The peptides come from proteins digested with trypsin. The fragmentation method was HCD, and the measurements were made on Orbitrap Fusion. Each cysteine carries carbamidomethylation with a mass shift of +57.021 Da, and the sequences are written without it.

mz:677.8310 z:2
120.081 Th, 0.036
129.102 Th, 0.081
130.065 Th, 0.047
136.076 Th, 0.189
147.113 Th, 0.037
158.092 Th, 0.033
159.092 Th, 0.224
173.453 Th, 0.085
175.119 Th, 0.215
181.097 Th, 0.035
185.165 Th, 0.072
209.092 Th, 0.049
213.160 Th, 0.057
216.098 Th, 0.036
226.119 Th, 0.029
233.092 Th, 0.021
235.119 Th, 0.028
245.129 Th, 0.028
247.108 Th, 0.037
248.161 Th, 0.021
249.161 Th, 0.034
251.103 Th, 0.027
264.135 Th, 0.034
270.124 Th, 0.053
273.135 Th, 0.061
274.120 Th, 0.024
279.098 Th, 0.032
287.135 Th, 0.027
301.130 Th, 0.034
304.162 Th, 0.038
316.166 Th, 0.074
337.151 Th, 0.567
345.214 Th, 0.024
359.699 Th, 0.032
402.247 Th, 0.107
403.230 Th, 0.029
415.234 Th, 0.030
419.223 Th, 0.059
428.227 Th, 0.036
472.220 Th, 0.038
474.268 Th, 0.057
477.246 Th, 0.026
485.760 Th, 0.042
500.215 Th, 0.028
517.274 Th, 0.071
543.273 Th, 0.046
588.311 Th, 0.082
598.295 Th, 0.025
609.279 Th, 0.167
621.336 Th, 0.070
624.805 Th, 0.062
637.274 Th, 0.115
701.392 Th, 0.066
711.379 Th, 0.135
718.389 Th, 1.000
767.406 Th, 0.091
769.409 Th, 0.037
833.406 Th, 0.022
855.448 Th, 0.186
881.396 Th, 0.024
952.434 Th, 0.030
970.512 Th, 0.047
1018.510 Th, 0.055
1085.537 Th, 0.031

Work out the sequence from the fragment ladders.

The neutral mass is 1353.647 Da for the 2+ precursor at m/z 677.8310.

y series, read from the C-terminus, starting from water plus a proton (19.018):
y1 175.119: +156.101 = R
y2 304.162: +129.043 = E
y3 403.230: +99.068 = V
y4 474.268: +71.038 = A
y5 621.336: +147.068 = F
y6 718.389: +97.053 = P
y7 855.448: +137.059 = H
y8 1018.510: +163.062 = Y
Remainder from the last y ion to MH+: 336.14 = residues left unassigned

b-ion ladder, read starting at the N-terminus, from a single proton (1.007):
b2 209.092: +208.085 = maybe A + H; order not shown
b3 337.151: +128.059 = Q
b4 500.215: +163.064 = Y
b5 637.274: +137.059 = H
b7 881.396: +244.122 = maybe F + P, or L/I + M; order not shown
b8 952.434: +71.038 = A
What remains between the final b ion and the whole peptide (MH+, less water)? 384.21 = residues left unassigned

Putting the steps together: [208.085]QYHPFAVER. This is not a full sequence.

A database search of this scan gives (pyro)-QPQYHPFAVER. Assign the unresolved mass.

(pyro)-QP weighs 208.085, for the gap of 208.085.
Whole peptide: calculated 1353.647 Da, measured 1353.647.

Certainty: very strong, 99%
Fragment assignments: 175.119 [y1 +R], 304.162 [y2 +E], 403.230 [y3 +V], 474.268 [y4 +A], 621.336 [y5 +F], 718.389 [y6 +P], 359.699 [y6²⁺], 855.448 [y7 +H], 428.227 [y7²⁺], 1018.510 [y8 +Y], 209.092 [b2 +(pyro)-QP], 337.151 [b3 +Q], 500.215 [b4 +Y], 637.274 [b5 +H], 881.396 [b7 +PF], 952.434 [b8 +A], 158.092 [y1-NH3], 287.135 [y2-NH3], 419.223 [y7-H2O²⁺], 181.097 [a2], 472.220 [a4], 609.279 [a5], 226.119 [PQ internal], 235.119 [HP internal], 245.129 [PF internal], 273.135 [YH-CO internal], 301.130 [YH internal], 316.166 [PFA internal], 415.234 [PFAV internal], 120.081 [immonium F], 136.076 [immonium Y]